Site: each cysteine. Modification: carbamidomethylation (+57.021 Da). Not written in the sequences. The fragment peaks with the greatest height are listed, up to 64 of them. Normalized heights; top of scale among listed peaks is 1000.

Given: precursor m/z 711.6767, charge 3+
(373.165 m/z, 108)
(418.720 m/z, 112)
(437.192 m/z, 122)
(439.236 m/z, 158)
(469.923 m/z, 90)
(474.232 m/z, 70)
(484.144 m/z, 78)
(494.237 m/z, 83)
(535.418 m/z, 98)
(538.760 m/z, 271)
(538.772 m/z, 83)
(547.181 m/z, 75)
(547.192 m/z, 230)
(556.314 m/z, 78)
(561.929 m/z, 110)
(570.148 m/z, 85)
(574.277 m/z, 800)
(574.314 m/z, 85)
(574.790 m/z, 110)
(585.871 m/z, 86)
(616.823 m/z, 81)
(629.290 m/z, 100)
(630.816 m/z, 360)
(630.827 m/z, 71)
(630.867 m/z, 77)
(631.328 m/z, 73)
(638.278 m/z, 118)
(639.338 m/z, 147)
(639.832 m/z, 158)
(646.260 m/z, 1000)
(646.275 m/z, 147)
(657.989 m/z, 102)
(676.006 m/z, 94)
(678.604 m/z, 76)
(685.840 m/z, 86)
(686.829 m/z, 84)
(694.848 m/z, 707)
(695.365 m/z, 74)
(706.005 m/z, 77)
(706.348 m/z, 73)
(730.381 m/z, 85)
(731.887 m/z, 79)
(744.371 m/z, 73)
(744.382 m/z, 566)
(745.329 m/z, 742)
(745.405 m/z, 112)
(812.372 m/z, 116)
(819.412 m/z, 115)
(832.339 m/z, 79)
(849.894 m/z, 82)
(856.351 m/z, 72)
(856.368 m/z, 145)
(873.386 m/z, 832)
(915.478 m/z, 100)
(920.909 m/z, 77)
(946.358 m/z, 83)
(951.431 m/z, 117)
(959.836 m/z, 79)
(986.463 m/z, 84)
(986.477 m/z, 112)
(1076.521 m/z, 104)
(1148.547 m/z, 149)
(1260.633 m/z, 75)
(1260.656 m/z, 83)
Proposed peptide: RPGQAPPDQEALQVVY(+79.97)ER (99%)
Precursor mass error: +1.4 ppm
Explained intensity: 64%
Backbone bonds with an ion: 10 of 17
Protein match: ADP-ribosylation factor-binding protein GGA2 (GGA2, Q9UJY4)
Position in protein: 254-271
Protein's organism: Homo sapiens
Observed mass: 2132.008 Da
Residues the ladder does not order: R1-Q4, P6-D8, Y16-R18
Ion assignments:
547.192 y3 +Y(+79.97)ER
646.260 y4 +V
745.329 y5 +V
373.165 y5²⁺
873.386 y6 +Q
437.192 y6²⁺
986.477 y7 +L
812.372 y13²⁺
439.236 b4
819.412 b8
474.232 b9²⁺ +Q
1076.521 b10 +E
538.760 b10²⁺
574.277 b11²⁺ +A
1260.633 b12 +L
630.816 b12²⁺
694.848 b13²⁺ +Q
744.382 b14²⁺ +V
856.368 y6-NH3
685.840 b13-H2O²⁺
706.005 precursor-NH3³⁺
638.278 internal-PPDQEA

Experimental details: Organism: Homo sapiens. The protease here was trypsin.